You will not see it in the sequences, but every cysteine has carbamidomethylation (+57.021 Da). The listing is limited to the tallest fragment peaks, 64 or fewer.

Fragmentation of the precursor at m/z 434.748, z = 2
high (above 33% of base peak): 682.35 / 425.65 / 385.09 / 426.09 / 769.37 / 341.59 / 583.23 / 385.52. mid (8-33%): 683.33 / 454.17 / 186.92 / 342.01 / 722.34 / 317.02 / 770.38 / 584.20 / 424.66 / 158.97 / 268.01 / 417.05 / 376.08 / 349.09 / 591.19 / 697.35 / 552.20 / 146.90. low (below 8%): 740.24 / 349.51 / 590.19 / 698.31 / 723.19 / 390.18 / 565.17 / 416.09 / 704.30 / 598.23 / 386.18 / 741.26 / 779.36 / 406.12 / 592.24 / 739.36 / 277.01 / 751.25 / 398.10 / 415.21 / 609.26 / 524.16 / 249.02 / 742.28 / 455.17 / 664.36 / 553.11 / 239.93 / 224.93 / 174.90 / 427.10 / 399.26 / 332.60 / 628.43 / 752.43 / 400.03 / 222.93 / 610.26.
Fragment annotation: 682.35 y6, 425.65 precursor-H2O^2, 385.09 y7^2, 769.37 y7, 341.59 y6^2, 583.23 y5, 683.33 y6 13C, 454.17 y4, 186.92 b2, 722.34 b7, 317.02 y3, 770.38 y7 13C, 584.20 y5 13C, 158.97 a2, 268.01 b3-H2O, 376.08 y7-H2O^2, 591.19 b6-H2O, 552.20 b5, 146.90 y1, 723.19 b7 13C, 565.17 y5-H2O, 704.30 b7-H2O, 751.25 y7-H2O, 415.21 b4, 609.26 b6, 524.16 a5, 455.17 y4 13C, 664.36 y6-H2O, 553.11 b5 13C
Likeliest peptide: VSVEHGLK (confidence 99%)
Modifications: none
Formula: C38H65N11O12
Calculated monoisotopic mass: 867.4814 Da
Explained intensity: 70%
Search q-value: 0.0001

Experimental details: The sample material stems from Rhizobium cf. leguminosarum. The study examines how Rhizobium leguminosarum metabolises sulfoquinovose by comparing whole-cell proteomes of cultures grown with and without sulfoquinovose. Five biological replicates per growth condition were analysed by label-free quantification. The sample: material: whole cell lysate; treatment: sulfoquinovose. The digesting enzyme was trypsin. Recorded with CID fragmentation (instrument: LTQ Orbitrap Elite). Low-resolution MS/MS; allow 0.5 m/z on fragment masses.